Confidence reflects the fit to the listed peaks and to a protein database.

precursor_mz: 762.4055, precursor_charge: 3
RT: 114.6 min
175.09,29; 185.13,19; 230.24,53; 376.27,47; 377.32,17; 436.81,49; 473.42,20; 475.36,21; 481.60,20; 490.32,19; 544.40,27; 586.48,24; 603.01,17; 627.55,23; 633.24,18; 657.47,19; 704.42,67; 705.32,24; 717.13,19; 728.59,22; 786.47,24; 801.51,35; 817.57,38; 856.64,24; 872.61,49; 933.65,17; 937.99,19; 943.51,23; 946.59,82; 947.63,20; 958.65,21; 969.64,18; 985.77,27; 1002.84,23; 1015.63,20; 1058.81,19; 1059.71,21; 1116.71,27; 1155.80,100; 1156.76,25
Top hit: [TMT6plex]-C[Carbamidomethyl]DQALELAPDDNSLLLLR
Confidence in the match: 99%
Modified residues: a TMT 6/10/11-plex tag on the N-terminus and carbamidomethylation on C1
Calculated mass: 2284.1936 Da
Protein's organism: Homo sapiens
Precursor neutral mass: 2284.195 Da
Explained peaks:
| m/z | ion |
|---|---|
| 175.09 | y_1 |
| 627.55 | y_5 |
| 1058.81 | y_9 |
| 1155.80 | y_10 |
| 633.24 | b_3 |
| 704.42 | b_4 |
| 817.57 | b_5 |
| 946.59 | b_6 |
| 1059.71 | b_7 |
| 786.47 | b_12(2+) |
| 705.32 | b_4+i |
| 947.63 | b_6+i |
| 1156.76 | y_10+i |

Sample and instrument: Sample species: Homo sapiens. Protein digestion was performed with trypsin. Note that the data were acquired on Orbitrap Fusion with HCD fragmentation. Low-resolution MS/MS; allow 0.5 m/z on fragment masses.